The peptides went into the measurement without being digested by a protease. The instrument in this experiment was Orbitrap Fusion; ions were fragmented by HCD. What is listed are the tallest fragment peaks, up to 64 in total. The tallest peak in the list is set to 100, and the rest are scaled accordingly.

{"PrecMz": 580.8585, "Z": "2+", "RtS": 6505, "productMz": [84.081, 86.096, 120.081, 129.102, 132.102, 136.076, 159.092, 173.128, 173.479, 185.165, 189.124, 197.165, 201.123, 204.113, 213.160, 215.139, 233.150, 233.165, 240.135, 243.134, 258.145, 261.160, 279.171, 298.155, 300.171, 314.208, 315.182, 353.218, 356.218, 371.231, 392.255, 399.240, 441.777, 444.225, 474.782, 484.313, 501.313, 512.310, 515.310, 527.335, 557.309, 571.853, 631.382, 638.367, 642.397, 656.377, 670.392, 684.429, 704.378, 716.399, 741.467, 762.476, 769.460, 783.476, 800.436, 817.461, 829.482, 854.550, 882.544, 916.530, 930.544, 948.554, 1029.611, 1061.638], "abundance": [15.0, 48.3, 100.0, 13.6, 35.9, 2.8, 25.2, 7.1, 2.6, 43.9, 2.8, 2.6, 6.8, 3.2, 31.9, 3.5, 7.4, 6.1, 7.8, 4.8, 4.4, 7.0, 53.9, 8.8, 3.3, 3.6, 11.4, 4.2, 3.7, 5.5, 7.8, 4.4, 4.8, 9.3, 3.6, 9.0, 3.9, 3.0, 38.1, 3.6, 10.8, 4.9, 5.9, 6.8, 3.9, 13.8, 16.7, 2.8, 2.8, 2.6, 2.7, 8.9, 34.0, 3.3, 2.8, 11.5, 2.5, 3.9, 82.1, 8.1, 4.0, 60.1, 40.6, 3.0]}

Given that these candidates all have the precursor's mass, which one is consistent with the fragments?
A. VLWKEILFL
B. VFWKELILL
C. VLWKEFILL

VLWKEILFL, option A. b and y ion matches: 16 for A, 5 for B and 12 for C.

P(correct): 99%
Peaks accounted for:
imm. F 120.081
b7 882.544
y7 948.554
y2 279.171
imm. L/I 86.096
a2 185.165
b8 1029.611
b8^2 515.310
y1 132.102
b6 769.460
b2 213.160
imm. W 159.092
imm. K-NH3 84.081
b5 656.377
int. WK 315.182
int. LWKE 557.309
int. WKE 444.225
int. KEIL 484.313
y6 762.476
int. KE-H2O 240.135
y3 392.255
y2-H2O 261.160
b5-H2O 638.367
int. KEI 371.231
p-H2O^2 571.853
int. EI 243.134
b7^2 441.777
b3 399.240
int. KE 258.145
int. KEI-H2O 353.218
y7-H2O 930.544
a7 854.550
int. EIL 356.218
y7^2 474.782
b4 527.335
int. EI-CO 215.139
int. LW 300.171
y8 1061.638
a6 741.467